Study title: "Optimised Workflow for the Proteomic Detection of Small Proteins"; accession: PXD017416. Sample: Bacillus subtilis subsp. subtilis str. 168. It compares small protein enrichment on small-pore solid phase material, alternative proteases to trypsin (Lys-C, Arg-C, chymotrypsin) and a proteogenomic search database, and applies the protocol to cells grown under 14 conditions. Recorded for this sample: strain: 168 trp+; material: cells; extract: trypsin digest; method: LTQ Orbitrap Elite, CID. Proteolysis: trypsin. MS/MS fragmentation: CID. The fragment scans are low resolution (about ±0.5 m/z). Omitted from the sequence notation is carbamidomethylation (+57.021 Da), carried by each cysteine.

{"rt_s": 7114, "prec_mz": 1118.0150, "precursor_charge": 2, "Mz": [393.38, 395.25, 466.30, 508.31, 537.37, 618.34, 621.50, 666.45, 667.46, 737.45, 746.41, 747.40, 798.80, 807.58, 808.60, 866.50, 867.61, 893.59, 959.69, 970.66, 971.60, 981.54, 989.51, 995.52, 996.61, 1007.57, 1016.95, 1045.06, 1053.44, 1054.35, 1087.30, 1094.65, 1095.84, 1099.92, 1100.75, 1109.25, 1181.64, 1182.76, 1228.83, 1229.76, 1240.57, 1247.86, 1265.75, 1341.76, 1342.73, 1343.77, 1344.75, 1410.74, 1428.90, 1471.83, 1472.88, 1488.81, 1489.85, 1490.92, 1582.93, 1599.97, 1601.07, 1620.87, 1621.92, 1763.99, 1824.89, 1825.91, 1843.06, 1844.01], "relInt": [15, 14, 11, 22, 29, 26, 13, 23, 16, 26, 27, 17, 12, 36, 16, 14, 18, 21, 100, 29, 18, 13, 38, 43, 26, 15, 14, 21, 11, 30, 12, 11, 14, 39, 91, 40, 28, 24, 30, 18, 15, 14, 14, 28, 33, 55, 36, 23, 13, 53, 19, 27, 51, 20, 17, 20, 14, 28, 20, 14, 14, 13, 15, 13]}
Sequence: EQTNYQKDEEYWLDVFK - 99%
Modifications: none
Molecular formula: C102H143N23O34
Calculated mass: 2234.0168 Da
Precursor mass error: -0.6 ppm
Backbone bonds with an ion: 10 of 16
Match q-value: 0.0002
Protein's organism: Bacillus subtilis
Residues the ladder does not order: E1-Y5, V15-K17
Annotated peaks:
393.38 → y3
508.31 → y4
618.34 → b5-H2O
621.50 → y5
746.41 → b6-H2O
807.58 → y6
808.60 → y6 13C
970.66 → y7
971.60 → y7 13C
989.51 → y15^2 or b8-H2O
1007.57 → b8
1099.92 → y8
1109.25 → precursor-H2O^2
1228.83 → y9
1229.76 → y9 13C
1265.75 → b10
1343.77 → y10
1344.75 → y10 13C
1410.74 → b11-H2O
1471.83 → y11
1472.88 → y11 13C
1599.97 → y12
1601.07 → y12 13C
1824.89 → b14-H2O
1843.06 → b14
1844.01 → b14 13C